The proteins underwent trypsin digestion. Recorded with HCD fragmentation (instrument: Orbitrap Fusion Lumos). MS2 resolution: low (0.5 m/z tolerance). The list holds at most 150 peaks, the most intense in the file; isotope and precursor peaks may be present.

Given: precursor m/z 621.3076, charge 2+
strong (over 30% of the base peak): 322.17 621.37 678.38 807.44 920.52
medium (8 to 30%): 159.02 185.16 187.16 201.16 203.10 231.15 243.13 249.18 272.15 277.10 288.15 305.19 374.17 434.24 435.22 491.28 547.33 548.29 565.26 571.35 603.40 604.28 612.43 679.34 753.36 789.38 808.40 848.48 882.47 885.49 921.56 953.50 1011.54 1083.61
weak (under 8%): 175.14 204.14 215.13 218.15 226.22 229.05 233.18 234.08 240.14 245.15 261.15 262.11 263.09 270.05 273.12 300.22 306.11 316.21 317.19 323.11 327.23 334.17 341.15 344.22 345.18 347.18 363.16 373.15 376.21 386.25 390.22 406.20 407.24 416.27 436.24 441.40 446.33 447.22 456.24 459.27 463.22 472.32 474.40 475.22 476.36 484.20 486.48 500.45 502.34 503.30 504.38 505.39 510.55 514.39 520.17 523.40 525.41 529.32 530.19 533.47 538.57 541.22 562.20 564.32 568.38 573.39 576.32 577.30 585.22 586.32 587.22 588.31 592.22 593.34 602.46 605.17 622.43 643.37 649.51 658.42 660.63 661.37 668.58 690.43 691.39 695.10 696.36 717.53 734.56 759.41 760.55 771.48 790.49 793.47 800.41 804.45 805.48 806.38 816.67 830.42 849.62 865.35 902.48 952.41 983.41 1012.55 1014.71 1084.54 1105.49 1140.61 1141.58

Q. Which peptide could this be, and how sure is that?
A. TGYLEMLETGK
Confidence in the match: firm, 99%
Alternative assignments: none

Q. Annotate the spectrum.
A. b2 159.02; y2-NH3 187.16; y2 204.14; y3-NH3 288.15; y3 305.19; b3 322.17; a4 407.24; y4-H2O 416.27; y4 434.24; b4 435.22; b4 M+1 436.24; y5-H2O 529.32; y5 547.33; b5 564.32; parent-H2O++ 612.43; y6-NH3 661.37; y6 678.38; y6 M+1 679.34; y7-H2O 789.38; y7 807.44; y8-H2O 902.48; y8 920.52; y8 M+1 921.56; y9 1083.61; y9 M+1 1084.54; y10 1140.61; y10 M+1 1141.58

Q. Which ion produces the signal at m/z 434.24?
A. The ion at m/z 434.24 is y4, corresponding to the last 4 residues (ETGK), charge 1+.